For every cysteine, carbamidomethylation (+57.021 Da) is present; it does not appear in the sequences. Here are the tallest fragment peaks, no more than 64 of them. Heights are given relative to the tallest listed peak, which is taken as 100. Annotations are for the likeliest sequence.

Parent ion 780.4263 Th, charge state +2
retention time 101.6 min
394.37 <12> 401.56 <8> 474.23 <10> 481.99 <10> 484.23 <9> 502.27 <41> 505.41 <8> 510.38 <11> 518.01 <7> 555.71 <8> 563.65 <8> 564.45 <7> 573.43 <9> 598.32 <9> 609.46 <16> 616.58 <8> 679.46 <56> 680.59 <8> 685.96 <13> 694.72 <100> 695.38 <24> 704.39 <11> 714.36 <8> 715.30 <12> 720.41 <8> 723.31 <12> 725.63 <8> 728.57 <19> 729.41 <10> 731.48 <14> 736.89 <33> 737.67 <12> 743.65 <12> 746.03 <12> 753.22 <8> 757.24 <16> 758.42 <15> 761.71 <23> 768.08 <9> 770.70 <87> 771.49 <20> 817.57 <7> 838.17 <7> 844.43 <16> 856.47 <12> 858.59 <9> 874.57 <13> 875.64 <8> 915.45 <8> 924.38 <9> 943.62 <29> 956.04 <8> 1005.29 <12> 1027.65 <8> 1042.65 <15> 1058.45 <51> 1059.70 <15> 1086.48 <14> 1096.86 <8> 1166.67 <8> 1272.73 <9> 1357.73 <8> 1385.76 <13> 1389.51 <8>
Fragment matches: 502.27 y4+, 704.39 y6+, 817.57 y7+, 874.57 y8+, 1086.48 y10+, 1357.73 y12+, 679.46 y12++, 736.89 y13++, 474.23 b4+, 573.43 b5+, 856.47 b8+, 943.62 b9+, 1058.45 b10+, 1272.73 b12+, 1385.76 b13+, 484.23 y4-H2O+, 915.45 a9+, 875.64 y8+ isotope
Sequence: SDRDVLGISDTLIR (confidence 99%)
PTMs: none
Molecular formula: C65H114N20O24
Precursor mass error: +4.2 ppm
Matched intensity: 33%
Backbone bonds with an ion: 11 of 13
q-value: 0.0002
Order not shown by the fragments: R3-D4, T11-L12

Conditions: Sample organism: Canis lupus familiaris. Experimental condition: strain: MDCK; material: extracellular vesicles from conditioned medium; medium: MEM with 5% exosome-depleted FBS; extract: ultracentrifugation pellet, tryptic digest. Digestion was done with trypsin. Instrument: LTQ Orbitrap Elite. Fragment tolerance: 0.5 m/z.